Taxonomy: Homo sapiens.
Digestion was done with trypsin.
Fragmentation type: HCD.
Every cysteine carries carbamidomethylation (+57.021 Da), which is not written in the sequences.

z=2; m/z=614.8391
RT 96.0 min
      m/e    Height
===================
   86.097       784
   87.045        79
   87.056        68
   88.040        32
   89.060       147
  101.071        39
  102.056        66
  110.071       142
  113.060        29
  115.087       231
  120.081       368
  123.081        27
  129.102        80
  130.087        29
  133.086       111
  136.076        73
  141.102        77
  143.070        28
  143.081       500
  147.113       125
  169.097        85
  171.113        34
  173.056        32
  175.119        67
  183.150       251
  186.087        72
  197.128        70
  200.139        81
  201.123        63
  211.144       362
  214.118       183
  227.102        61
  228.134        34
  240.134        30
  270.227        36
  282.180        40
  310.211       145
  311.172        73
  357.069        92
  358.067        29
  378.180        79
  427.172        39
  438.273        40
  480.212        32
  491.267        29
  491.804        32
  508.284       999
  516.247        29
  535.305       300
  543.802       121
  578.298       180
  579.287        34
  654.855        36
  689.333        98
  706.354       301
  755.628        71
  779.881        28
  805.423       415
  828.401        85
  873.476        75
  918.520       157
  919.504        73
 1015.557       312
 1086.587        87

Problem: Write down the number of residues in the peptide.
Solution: Number of residues: 11.

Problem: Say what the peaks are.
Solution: 508.284: y9++, 86.097: imm(L/I), 143.081: b1, 805.423: y7, 211.144: PL internal, 1015.557: y9, 706.354: y6, 183.150: PL-CO internal, 115.087: a1, 214.118: b2, 578.298: y5, 310.211: PLV internal, 147.113: y1, 543.802: y10++, 689.333: y6-NH3, 1086.587: y10, 169.097: AP internal, 200.139: y2-H2O, 129.102: y1-H2O, 378.180: y3, 141.102: AP-CO internal, 311.172: b3, 201.123: y2-NH3, 282.180: APL internal, 438.273: PLVQ internal, 101.071: imm(Q), 228.134: VQ internal, 491.267: y4, 130.087: y1-NH3

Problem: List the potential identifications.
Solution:
1. (+43.01)-VAPLVQSLCAK - 99%

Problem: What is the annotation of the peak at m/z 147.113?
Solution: The ion y1 gives the peak at m/z 147.113; it corresponds to the last residue (K), charge 1+.

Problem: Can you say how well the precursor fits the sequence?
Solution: Theory gives m/z 614.8395; the error is then -0.7 ppm.

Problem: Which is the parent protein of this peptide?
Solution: Acyl-CoA (8-3)-desaturase (FADS1, O60427), residues 399 to 409.

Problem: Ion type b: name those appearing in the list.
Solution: b1, b2 and b3.